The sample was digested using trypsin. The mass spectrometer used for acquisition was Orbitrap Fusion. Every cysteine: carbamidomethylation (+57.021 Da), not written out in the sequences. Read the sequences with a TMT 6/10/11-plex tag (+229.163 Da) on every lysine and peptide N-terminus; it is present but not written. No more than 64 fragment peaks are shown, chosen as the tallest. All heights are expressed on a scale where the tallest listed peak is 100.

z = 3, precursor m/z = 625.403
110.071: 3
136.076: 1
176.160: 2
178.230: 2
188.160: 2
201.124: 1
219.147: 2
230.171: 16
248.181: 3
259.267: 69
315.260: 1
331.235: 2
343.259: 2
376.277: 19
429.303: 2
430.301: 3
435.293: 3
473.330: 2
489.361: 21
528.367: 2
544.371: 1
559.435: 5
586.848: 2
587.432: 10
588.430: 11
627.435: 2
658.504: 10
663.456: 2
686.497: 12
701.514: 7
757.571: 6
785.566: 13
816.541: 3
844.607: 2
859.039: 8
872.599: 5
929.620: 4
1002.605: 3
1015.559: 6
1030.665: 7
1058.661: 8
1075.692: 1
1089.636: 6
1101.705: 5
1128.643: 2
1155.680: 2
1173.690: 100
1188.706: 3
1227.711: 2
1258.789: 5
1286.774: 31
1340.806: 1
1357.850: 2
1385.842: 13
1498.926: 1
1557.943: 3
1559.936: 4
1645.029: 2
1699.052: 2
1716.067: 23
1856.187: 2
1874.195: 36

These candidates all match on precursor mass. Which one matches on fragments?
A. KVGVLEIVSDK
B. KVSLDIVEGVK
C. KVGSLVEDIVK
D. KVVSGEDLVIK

D: KVVSGEDLVIK. The number of matched b and y ions is 5 for A, 5 for B, 7 for C and 18 for D.

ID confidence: 0.99
Fragment matches: 376.277 y1 +K | 489.361 y2 +I | 588.430 y3 +V | 701.514 y4 +L | 816.541 y5 +D | 1002.605 y7 +GE | 1089.636 y8 +S | 1188.706 y9 +V | 587.432 b1 +K | 686.497 b2 +V | 785.566 b3 +V | 872.599 b4 +S | 929.620 b5 +G | 1058.661 b6 +E | 1173.690 b7 +D | 1286.774 b8 +L | 1385.842 b9 +V | 1498.926 b10 +I | 1155.680 b7-H2O | 559.435 a1 | 658.504 a2 | 757.571 a3 | 844.607 a4 | 1030.665 a6 | 1357.850 a9 | 1874.195 p | 230.171 whole tag